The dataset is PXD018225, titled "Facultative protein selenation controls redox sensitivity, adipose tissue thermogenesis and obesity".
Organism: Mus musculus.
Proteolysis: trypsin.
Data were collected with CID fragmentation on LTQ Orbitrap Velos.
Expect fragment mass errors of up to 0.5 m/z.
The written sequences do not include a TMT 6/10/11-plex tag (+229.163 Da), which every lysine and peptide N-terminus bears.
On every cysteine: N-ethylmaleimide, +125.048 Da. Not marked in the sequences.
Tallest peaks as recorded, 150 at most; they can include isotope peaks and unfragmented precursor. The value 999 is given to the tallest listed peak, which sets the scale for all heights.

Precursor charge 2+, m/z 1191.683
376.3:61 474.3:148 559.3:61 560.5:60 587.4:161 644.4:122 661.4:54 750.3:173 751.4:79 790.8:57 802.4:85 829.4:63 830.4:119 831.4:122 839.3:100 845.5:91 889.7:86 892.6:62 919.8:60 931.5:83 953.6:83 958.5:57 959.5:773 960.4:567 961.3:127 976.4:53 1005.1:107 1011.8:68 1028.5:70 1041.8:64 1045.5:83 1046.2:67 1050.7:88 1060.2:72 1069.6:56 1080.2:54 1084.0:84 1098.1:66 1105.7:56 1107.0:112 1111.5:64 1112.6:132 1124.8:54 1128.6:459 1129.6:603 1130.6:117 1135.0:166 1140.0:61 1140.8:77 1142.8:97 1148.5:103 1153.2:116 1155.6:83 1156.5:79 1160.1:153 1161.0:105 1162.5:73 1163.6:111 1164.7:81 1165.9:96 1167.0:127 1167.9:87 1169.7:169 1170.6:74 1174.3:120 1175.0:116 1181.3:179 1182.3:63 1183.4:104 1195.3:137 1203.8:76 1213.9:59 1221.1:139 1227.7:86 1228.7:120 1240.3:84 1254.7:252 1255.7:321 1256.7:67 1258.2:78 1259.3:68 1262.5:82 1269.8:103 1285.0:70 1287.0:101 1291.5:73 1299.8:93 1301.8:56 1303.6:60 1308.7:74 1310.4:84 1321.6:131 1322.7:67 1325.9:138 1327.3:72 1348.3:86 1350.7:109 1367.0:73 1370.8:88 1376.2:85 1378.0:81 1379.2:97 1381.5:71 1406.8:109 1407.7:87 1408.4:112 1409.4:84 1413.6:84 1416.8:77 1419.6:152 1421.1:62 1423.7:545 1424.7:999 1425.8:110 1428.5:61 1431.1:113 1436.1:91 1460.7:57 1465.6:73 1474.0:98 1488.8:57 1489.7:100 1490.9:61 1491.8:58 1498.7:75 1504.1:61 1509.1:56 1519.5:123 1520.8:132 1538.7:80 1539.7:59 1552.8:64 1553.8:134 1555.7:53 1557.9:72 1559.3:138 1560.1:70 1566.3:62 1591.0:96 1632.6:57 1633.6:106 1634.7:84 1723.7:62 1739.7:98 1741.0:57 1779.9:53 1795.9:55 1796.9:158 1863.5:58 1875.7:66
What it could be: {"LMLGWEPVVPLEEGLNK": 0.99}
Modifications: only the fixed ones
Chemical formula: C105[13C]8H182N22[15N]2O29S
Theoretical neutral mass: 2381.3434 Da
Share of listed intensity explained: 24%
Protein: UDP-glucuronic acid decarboxylase 1 (Uxs1, Q91XL3)
Residues: 370-386
Protein's organism: Mus musculus
Neutral mass: 2381.351 Da
Order not shown by the fragments: L1-M2, P7-V8, P10-G14, L15-N16
Fragment assignments: b6 959.5; b6 13C 960.4; y11 1423.7; y8 1128.6; b9 1254.7; b3 587.4; b2 474.3; b4 644.4; b5 830.4; y11-NH3 1406.8; y11-NH3 13C 1407.7; y9 1227.7; a5 802.4; b8 1155.6; a6 931.5; y10-H2O 1308.7; a7 1028.5; y8-NH3 1111.5; y12 1552.8; y1 376.3; a3 559.3; y14 1795.9; b14 1779.9